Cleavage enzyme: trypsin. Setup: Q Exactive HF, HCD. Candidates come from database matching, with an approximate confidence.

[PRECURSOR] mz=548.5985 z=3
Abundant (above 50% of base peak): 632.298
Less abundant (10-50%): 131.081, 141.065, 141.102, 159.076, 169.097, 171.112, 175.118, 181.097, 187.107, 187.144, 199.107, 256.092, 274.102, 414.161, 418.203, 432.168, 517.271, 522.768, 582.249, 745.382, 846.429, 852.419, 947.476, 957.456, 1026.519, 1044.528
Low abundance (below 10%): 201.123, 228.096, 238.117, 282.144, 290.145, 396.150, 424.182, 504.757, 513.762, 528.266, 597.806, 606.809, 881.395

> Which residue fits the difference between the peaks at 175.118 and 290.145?
Gap: 115.027 | Match: aspartate (D) | Residue mass: 115.027

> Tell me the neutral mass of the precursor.
Neutral mass = 3 × (m/z − 1.00728) = 1642.774 Da.

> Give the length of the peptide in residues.
Residue count: 16.

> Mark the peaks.
a2 131.081, b2-H2O 141.065, int PA-CO 141.102, b2 159.076, int PA 169.097, int TP-CO 171.112, y1 175.118, int TP-H2O 181.097, int TP 199.107, b3-H2O 256.092, b3 274.102, y2 290.145, b5-H2O 414.161, y3 418.203, b5 432.168, y9-H2O++ 513.762, y4 517.271, y9++ 522.768, int PTTLD 528.266, b7-H2O 582.249, y11-H2O++ 597.806, y11++ 606.809, y5 632.298, y6 745.382, y7 846.429, b10-H2O 881.395, y8 947.476, y9-H2O 1026.519, y9 1044.528

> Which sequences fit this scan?
GTDGTPAPTTLDVQDR (very high)

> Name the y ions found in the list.
y1, y2, y3, y4, y5, y6, y7, y8, y9 and y11.